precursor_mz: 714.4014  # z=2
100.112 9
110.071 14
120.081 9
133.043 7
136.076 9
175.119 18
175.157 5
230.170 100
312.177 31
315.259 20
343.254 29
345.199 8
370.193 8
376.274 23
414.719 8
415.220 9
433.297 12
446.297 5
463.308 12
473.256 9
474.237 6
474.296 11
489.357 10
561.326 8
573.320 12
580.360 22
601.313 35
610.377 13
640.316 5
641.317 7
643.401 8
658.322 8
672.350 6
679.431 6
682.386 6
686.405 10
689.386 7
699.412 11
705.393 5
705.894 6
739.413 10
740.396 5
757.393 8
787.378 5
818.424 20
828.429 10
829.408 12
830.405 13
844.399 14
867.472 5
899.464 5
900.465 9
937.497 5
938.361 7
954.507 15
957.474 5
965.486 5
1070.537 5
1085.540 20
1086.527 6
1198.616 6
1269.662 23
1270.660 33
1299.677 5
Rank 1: [TMT6plex]-IMSQEFSK[TMT6plex] (0.99)
Mods: a TMT 6/10/11-plex tag on the N-terminus and a TMT 6/10/11-plex tag on K8; Calculated monoisotopic mass: 1426.7896 Da; Cleavages seen: 7 of 7; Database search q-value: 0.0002; Taxon: Gallus gallus; Measured neutral mass: 1426.788 Da; Order taken from the database: none
Assignments: {"376.274": "y1", "463.308": "y2", "610.377": "y3", "739.413": "y4", "867.472": "y5", "954.507": "y6", "1085.540": "y7", "343.254": "b1", "474.296": "b2", "561.326": "b3", "689.386": "b4", "818.424": "b5", "965.486": "b6", "937.497": "y6-NH3", "672.350": "b4-NH3", "315.259": "a1", "446.297": "a2", "705.393": "prec-H2O^2", "705.894": "prec-NH3^2", "120.081": "Imm-F", "230.170": "tag ion"}

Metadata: The sample is from Gallus gallus. Sample conditions: strain: specific-pathogen-free chicken; material: bursa of Fabricius; fraction: 5. Proteolytic enzyme: trypsin. Precursors were fragmented using HCD; instrument: Q Exactive Plus.